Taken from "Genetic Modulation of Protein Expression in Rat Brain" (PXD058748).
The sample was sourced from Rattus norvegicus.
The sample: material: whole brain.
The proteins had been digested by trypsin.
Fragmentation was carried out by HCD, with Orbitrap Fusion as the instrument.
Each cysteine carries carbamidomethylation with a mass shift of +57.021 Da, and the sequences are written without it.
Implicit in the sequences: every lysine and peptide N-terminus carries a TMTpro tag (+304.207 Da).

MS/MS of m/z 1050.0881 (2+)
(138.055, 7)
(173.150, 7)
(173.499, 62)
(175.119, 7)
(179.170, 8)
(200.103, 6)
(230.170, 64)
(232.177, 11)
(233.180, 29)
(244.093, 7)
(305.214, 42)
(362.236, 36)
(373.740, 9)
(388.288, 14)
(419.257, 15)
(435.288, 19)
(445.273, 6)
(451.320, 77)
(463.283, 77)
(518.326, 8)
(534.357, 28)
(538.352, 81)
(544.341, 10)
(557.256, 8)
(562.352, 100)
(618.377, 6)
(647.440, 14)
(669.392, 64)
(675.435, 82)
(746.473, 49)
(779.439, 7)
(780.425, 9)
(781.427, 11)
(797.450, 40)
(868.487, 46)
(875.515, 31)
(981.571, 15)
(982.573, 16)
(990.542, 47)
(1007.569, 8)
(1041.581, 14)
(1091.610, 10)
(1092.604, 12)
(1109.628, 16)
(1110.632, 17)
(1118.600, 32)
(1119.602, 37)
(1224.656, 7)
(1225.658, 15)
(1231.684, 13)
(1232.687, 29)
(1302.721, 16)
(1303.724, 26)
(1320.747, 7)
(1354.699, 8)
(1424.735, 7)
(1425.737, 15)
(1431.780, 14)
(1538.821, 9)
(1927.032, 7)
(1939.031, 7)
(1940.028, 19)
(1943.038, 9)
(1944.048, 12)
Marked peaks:
200.103,AQ internal
244.093,DQ internal
305.214,tag ion
362.236,b1
435.288,a2
445.273,b2-H2O
451.320,y1
463.283,b2
534.357,a3
538.352,y2
544.341,b3-H2O
562.352,b3
647.440,a4
669.392,y3
675.435,b4
746.473,b5
779.439,y4-H2O
780.425,y4-NH3
797.450,y4
868.487,y5
875.515,b6
981.571,y6
982.573,y6+i
990.542,b7
1041.581,parent-NH3²⁺
1091.610,y7-H2O
1092.604,y7-NH3
1109.628,y7
1110.632,y7+i
1118.600,b8
1119.602,b8+i
1224.656,y8
1231.684,b9
1302.721,b10
1303.724,b10+i
1424.735,y10
Potential peptides:
  GTVLAEDQLAQMSK (high, 99%)
Modified residues: only the fixed ones
Calculated mass: 2098.1589 Da
Precursor mass error: +1.3 ppm
Backbone bonds with an ion: 13 of 13
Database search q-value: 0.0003
From protein: Vacuolar-sorting protein SNF8 (Snf8, Q5RK19)
Protein positions: 25-38
Residues the ladder does not order: none